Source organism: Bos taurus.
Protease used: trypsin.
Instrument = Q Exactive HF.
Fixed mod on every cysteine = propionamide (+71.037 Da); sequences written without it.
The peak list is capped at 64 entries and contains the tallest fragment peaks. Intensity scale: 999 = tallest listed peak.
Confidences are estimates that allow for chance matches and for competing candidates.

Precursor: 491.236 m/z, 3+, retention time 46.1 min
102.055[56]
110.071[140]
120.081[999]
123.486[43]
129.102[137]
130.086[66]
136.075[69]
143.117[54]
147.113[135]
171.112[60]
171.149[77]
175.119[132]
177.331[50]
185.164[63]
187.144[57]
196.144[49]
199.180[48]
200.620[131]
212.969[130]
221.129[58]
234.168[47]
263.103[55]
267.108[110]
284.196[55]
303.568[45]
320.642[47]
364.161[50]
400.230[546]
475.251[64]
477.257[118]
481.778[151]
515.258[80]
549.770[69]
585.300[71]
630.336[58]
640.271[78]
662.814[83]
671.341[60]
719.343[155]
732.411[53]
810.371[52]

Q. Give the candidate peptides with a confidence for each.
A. FPEHELGFDPQR
Match confidence: almost certain, 99%

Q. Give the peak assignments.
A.
102.055 imm E
110.071 imm H
120.081 imm F
143.117 internal-LG-CO
171.112 internal-LG
175.119 y1
200.620 y3^2
263.103 internal-FD
267.108 internal-EH
320.642 b5^2
364.161 internal-PEH
400.230 y3
515.258 y4
549.770 y9^2
640.271 b5
662.814 y11^2
719.343 y6
810.371 b7

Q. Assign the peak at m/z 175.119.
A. Identity of m/z 175.119: y1 - the last residue (R), charge 1+.